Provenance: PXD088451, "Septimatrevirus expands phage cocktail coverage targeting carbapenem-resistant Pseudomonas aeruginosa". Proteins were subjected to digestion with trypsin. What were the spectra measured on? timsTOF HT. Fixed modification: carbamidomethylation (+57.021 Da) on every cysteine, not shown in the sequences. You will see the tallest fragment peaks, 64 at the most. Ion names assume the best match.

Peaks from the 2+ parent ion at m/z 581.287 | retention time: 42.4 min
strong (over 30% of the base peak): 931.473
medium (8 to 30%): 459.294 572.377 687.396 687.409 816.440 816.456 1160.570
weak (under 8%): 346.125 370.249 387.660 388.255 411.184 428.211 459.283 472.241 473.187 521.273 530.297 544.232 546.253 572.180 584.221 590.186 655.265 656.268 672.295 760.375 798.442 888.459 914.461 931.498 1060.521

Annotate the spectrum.
388.26 -> y3 +QIK, 459.29 -> y4 +A, 572.38 -> y5 +L, 687.41 -> y6 +D, 816.44 -> y7 +E, 931.47 -> y8 +D, 1060.52 -> y9 +E, 346.13 -> b3 +TED, 590.19 -> b5 +ED, 798.44 -> y7-H2O, 914.46 -> y8-NH3, 572.18 -> b5-H2O, 428.21 -> int DLAQ, 473.19 -> int DEDL

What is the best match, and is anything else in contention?
* TEDEDLAQIK - 99%

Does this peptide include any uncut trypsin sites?
There are none.

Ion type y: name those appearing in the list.
y3, y4, y5, y6, y7, y8 and y9.

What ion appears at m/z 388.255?
The signal at m/z 388.255 is annotated y3: the last 3 residues (QIK), charge 1+.